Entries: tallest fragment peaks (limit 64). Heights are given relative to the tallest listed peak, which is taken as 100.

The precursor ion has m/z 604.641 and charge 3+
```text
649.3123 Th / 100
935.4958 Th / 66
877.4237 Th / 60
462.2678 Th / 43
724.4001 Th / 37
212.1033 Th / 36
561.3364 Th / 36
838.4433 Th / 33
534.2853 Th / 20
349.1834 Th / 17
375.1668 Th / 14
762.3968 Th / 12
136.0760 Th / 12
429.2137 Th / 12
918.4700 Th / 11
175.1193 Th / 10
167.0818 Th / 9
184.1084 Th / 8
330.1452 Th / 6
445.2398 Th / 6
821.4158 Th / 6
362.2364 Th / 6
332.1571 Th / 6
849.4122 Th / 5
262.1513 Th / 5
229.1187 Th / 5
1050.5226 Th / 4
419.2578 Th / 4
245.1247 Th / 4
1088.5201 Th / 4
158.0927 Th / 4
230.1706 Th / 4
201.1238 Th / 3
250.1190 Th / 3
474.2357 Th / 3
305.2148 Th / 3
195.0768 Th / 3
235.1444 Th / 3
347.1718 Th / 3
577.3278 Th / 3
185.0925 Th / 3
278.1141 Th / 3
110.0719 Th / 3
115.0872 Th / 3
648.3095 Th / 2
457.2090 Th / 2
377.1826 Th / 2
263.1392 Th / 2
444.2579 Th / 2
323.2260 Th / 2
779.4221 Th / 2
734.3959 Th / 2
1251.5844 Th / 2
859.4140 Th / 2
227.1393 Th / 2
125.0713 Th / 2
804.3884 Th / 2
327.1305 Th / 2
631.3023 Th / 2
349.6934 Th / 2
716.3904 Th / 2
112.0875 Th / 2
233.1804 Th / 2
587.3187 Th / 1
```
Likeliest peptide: [+304.2071]-GGDDLDPNYVLSSR
Match probability: 99%
Chemical formula: C71[13C]7H123N19[15N]2O28 | Theoretical neutral mass: 1810.9022 Da | Backbone bonds with an ion: 13 of 13 | Protein: Creatine kinase M-type (CKM, A0A9F2QYM1) | Measured neutral mass: 1810.901 Da | Order not shown by the fragments: none
Peak labels:
- Imm-R-NH3, 112.0875
- Imm-Y, 136.0760
- y1-NH3, 158.0927
- y1, 175.1193
- int(PN-CO), 184.1084
- int(LS), 201.1238
- int(PN), 212.1033
- int(DL), 229.1187
- int(YV-CO), 235.1444
- y2-NH3, 245.1247
- int(NY-CO), 250.1190
- y2, 262.1513
- int(YV), 263.1392
- int(NY), 278.1141
- intact tag, 305.2148
- int(DPN), 327.1305
- y3-NH3, 332.1571
- y3, 349.1834
- b1, 362.2364
- int(PNY), 375.1668
- int(NYV), 377.1826
- b2, 419.2578
- y4-H2O, 444.2579
- y4-NH3, 445.2398
- y4, 462.2678
- int(PNYV), 474.2357
- b3, 534.2853
- y5, 561.3364
- int(PNYVL), 587.3187
- b4-H2O, 631.3023
- b4, 649.3123
- y6, 724.4001
- b5, 762.3968
- y7-NH3, 821.4158
- y7, 838.4433
- b6-H2O, 859.4140
- b6, 877.4237
- y8-NH3, 918.4700
- y8, 935.4958
- y9, 1050.5226
- b8, 1088.5201
- b9, 1251.5844

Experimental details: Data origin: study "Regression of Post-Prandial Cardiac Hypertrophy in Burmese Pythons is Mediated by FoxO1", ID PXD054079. Sample origin: Python bivittatus. Digestion was done with trypsin. Note that the instrument was Q Exactive HF-X. Charge deconvolution was applied to those fragments whose charge was readable.